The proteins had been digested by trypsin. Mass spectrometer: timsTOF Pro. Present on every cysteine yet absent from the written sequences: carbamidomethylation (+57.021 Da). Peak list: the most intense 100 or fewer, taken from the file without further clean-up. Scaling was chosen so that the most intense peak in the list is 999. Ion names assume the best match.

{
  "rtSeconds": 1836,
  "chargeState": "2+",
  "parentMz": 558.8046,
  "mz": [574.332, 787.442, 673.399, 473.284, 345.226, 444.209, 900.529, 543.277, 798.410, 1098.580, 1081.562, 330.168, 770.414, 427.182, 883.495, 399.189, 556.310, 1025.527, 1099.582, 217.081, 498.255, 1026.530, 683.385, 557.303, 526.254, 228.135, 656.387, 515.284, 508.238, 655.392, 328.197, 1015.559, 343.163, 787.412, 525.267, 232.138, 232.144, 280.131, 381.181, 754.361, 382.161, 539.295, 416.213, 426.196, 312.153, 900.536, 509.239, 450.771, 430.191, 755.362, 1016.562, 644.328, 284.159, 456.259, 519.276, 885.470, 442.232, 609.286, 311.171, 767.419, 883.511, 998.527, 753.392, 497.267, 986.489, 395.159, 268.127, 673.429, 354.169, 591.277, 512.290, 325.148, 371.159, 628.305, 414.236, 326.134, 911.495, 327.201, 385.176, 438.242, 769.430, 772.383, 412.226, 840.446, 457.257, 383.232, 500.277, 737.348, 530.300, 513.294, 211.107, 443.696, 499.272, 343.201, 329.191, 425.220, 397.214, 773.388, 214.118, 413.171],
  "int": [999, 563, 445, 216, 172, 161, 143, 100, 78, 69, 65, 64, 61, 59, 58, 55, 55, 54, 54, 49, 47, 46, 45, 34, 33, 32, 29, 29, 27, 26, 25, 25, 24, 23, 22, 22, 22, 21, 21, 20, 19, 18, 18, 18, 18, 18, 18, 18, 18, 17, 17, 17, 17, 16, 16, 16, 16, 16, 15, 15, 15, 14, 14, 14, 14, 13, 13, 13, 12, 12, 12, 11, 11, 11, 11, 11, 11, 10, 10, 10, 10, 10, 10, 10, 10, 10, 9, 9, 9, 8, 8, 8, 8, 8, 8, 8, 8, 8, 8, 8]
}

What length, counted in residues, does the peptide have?
Residues: 10.

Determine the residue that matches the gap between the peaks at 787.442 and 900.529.
The difference is 113.087, which corresponds to leucine or isoleucine (L/I), residue mass 113.084.

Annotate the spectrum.
232.138 = y2 +GR; 345.226 = y3 +L; 473.284 = y4 +Q; 574.332 = y5 +T; 673.399 = y6 +V; 787.442 = y7 +N; 900.529 = y8 +L; 450.771 = y8++; 1015.559 = y9 +D; 217.081 = b2 +TD; 330.168 = b3 +L; 444.209 = b4 +N; 543.277 = b5 +V; 644.328 = b6 +T; 772.383 = b7 +Q; 885.470 = b8 +L; 328.197 = y3-NH3; 456.259 = y4-NH3; 655.392 = y6-H2O; 769.430 = y7-H2O; 770.414 = y7-NH3; 883.495 = y8-NH3; 998.527 = y9-NH3; 499.272 = y9-H2O++; 312.153 = b3-H2O; 426.196 = b4-H2O; 427.182 = b4-NH3; 525.267 = b5-H2O; 526.254 = b5-NH3; 416.213 = a4; 515.284 = a5; 214.118 = internal-NV; 228.135 = internal-LN; 327.201 = internal-LNV; 343.163 = internal-DLN; 343.201 = internal-TQL; 442.232 = internal-DLNV; 773.388 = b7 13C; 1016.562 = y9 13C

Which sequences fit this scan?
TDLNVTQLGR
Certainty: 99%

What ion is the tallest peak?
You are looking at y5 at m/z 574.332, which corresponds to the last 5 residues (TQLGR), charge 1+.

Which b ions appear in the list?
b2, b3, b4, b5, b6, b7 and b8.

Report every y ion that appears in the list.
y2, y3, y4, y5, y6, y7, y8 and y9.

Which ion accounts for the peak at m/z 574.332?
m/z 574.332 = y5; the last 5 residues (TQLGR), charge 1+.